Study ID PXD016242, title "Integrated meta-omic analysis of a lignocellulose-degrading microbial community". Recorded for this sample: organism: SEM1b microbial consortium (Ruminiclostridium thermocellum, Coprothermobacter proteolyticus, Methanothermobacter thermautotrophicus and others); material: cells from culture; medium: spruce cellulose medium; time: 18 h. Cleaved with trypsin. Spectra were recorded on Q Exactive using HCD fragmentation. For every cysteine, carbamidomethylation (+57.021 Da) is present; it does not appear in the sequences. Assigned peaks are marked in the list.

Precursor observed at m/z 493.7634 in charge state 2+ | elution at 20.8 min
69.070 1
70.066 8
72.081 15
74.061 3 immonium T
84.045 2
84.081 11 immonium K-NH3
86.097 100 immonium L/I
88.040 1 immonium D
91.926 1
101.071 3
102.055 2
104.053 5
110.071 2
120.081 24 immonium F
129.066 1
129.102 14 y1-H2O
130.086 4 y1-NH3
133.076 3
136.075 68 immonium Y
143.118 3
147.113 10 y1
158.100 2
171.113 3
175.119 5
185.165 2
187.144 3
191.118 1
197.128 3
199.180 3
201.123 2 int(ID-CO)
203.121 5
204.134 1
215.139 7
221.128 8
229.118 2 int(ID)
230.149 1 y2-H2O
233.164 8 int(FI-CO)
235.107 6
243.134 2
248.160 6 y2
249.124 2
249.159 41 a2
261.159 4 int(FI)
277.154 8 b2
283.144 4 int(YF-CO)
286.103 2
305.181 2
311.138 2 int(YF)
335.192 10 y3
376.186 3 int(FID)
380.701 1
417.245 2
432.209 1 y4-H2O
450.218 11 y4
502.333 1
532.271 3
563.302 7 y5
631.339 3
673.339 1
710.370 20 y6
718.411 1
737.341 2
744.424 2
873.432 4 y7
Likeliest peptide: LYFIDSTK
Certainty: 0.98
Modifications: none; Monoisotopic mass: 985.5120 Da; Intensity explained: 75%; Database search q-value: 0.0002; Observed mass: 985.512 Da; Residues whose order the peaks leave open: none